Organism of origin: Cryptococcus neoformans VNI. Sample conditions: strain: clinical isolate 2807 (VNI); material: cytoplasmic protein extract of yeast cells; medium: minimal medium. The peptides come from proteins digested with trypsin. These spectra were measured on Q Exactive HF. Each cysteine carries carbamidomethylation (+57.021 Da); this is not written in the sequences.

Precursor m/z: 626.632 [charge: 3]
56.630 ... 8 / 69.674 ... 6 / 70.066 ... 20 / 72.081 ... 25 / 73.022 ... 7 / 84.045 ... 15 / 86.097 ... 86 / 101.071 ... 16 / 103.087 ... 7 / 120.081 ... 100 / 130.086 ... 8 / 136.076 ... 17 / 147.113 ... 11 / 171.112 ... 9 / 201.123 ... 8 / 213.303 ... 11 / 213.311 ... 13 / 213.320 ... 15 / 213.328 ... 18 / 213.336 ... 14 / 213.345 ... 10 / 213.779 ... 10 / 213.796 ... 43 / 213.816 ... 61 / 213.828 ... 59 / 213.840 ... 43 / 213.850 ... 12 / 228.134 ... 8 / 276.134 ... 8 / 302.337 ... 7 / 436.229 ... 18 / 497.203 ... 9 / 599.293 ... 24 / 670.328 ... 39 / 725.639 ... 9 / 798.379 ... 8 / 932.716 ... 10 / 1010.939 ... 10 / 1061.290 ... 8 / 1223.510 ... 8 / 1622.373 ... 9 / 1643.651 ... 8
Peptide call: LGFDELSGNFQAYNFR
Posterior probability: 0.90
Mods: none
Molecular formula: C86H120N22O26
Calculated monoisotopic mass: 1876.8744 Da
Share of listed intensity explained: 40%
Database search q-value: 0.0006
Source protein: Extracellular metalloproteinase (CNAG_04735, J9VXZ9)
Protein positions: 513-528
Species: Cryptococcus neoformans
Stretches of unproven order: L1-G2, F3-F10, N14-R16
Peak labels: 84.045 E-H2O immonium | 86.097 L/I immonium | 101.071 Q immonium | 120.081 F immonium | 136.076 Y immonium | 171.112 b2 | 436.229 y3 | 599.293 y4 | 670.328 y5 | 798.379 y6